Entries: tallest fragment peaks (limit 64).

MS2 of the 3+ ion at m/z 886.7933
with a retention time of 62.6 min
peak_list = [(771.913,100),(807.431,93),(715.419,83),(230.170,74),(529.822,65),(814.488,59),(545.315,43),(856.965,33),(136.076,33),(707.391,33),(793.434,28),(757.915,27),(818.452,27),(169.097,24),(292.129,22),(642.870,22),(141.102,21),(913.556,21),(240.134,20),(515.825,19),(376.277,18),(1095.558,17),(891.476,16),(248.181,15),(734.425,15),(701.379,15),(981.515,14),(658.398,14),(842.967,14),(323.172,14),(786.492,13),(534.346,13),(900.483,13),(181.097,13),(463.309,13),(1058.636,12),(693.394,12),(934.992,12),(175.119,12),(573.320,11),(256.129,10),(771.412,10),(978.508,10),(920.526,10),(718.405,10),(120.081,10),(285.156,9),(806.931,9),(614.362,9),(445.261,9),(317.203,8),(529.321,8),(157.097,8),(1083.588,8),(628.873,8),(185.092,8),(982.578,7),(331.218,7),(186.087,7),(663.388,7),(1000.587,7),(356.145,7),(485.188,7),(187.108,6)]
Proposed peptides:
1. (tmt)-TVDIGVVSAEDALNYGFSGVM(ox)LR (confidence 90%)
Modified residues: a TMT 6/10/11-plex tag on the N-terminus and oxidation on M21
Calculated monoisotopic mass: 2657.3574 Da
Cleavages seen: 8 of 22
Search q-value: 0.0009
Protein: NADH dehydrogenase [ubiquinone] iron-sulfur protein 2, mitochondrial (Ndufs2, Q641Y2)
Residues: 272-294
Protein's organism: Rattus norvegicus
Residues the ladder does not order: V2-D3, A9-L22
Fragment matches:
| m/z | ion |
|---|---|
| 120.081 | imm F |
| 136.076 | imm Y |
| 175.119 | y1 |
| 230.170 | whole tag |
| 292.129 | GFS internal |
| 331.218 | b1 |
| 545.315 | b3 |
| 614.362 | y6-CH4SO |
| 658.398 | b4 |
| 715.419 | b5 |
| 786.492 | a6 |
| 814.488 | b6 |
| 818.452 | y8-CH4SO |
| 913.556 | b7 |
| 981.515 | y9-CH4SO |
| 982.578 | b8-H2O |
| 1000.587 | b8 |
| 1095.558 | y10-CH4SO |

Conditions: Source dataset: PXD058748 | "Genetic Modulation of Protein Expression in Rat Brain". The sample analysed here came from Rattus norvegicus. The sample: material: whole brain. enzyme=trypsin. Instrument: Orbitrap Fusion, HCD.